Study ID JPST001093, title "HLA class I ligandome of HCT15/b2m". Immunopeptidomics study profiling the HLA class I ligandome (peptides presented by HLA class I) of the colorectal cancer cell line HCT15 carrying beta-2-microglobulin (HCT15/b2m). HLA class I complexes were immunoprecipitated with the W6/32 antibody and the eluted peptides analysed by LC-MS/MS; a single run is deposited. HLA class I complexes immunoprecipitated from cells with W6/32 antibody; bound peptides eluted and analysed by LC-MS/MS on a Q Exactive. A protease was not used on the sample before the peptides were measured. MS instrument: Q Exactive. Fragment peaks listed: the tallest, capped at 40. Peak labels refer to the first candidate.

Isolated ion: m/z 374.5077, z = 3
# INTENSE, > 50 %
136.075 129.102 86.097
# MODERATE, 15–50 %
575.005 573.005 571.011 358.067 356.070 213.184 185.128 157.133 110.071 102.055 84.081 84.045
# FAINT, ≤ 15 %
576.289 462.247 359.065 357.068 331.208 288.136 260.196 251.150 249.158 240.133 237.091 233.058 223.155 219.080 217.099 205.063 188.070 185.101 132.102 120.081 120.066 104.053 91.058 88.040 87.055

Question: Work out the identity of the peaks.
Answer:
* 86.097 = Imm-L/I
* 157.133 = a2
* 84.045 = Imm-E-H2O
* 102.055 = Imm-E
* 185.128 = b2
* 331.208 = y3
* 462.247 = y4
* 87.055 = Imm-N
* 104.053 = Imm-M
* 288.136 = b3
* 576.289 = y5

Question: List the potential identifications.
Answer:
  ALCEENMRGV	99%

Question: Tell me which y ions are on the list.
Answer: y3, y4 and y5.

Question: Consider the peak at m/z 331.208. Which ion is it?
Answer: mz=331.208; ion=y3; description=the last 3 residues (RGV), charge 1+

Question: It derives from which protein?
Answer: Elongation factor 2 (EEF2, P13639), residues 691 to 700.